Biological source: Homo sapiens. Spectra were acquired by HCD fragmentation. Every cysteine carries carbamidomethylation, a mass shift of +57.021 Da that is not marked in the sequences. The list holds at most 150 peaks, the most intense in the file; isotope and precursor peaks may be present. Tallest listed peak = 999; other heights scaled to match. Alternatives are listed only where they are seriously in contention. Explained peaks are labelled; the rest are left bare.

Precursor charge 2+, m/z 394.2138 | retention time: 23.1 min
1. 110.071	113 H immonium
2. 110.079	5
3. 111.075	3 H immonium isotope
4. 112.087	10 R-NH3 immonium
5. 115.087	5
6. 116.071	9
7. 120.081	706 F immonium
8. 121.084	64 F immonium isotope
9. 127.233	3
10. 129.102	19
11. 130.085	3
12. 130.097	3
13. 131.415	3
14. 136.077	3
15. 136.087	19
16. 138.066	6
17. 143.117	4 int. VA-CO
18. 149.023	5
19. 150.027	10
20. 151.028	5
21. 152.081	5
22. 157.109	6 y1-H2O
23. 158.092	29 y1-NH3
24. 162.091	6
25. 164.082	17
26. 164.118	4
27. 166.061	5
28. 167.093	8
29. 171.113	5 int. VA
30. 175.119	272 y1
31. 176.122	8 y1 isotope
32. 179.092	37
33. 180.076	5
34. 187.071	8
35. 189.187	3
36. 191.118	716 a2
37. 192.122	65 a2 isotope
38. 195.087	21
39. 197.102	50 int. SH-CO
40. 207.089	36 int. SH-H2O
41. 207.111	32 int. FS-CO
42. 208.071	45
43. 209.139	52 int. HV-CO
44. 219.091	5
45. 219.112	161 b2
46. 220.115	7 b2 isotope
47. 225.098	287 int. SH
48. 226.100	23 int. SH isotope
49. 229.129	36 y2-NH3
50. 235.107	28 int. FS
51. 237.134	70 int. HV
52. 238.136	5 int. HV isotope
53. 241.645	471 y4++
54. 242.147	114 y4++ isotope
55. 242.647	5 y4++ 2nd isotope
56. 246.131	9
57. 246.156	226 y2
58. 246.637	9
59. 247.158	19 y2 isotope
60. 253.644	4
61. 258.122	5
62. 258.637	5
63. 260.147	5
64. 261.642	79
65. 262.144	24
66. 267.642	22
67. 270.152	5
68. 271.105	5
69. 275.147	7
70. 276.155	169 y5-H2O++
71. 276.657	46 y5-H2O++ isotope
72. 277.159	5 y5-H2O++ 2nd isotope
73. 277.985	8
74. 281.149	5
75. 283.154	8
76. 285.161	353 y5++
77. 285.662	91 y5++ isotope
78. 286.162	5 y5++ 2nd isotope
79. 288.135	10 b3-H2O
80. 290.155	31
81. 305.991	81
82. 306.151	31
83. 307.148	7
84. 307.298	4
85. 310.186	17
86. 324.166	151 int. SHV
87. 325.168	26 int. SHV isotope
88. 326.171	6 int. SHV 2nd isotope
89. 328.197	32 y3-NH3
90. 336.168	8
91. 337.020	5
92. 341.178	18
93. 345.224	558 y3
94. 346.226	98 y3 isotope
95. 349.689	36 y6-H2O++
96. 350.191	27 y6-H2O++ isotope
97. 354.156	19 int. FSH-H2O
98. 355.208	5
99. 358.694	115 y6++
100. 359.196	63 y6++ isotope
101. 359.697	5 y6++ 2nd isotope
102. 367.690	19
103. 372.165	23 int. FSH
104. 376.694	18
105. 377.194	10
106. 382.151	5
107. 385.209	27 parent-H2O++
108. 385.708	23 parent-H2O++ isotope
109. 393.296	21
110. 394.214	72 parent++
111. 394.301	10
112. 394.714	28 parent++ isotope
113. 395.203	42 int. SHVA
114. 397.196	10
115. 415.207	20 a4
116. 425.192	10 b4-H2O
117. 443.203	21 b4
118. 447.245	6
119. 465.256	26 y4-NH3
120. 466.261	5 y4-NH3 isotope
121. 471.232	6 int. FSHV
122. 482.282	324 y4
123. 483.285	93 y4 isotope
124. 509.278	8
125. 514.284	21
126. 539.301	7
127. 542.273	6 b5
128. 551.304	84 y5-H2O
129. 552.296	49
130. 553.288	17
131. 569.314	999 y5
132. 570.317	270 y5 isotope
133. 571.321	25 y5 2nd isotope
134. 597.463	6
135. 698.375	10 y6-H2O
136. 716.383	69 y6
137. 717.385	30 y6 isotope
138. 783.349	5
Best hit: AFSHVAR
Chance of being right: 0.99
Modified residues: none
Molecular formula: C35H54N12O9
Calculated mass: 786.4137 Da
Precursor mass error: -0.8 ppm
Matched intensity: 90%
Taxon: Homo sapiens
Observed mass: 786.413 Da
Residues whose order the peaks leave open: none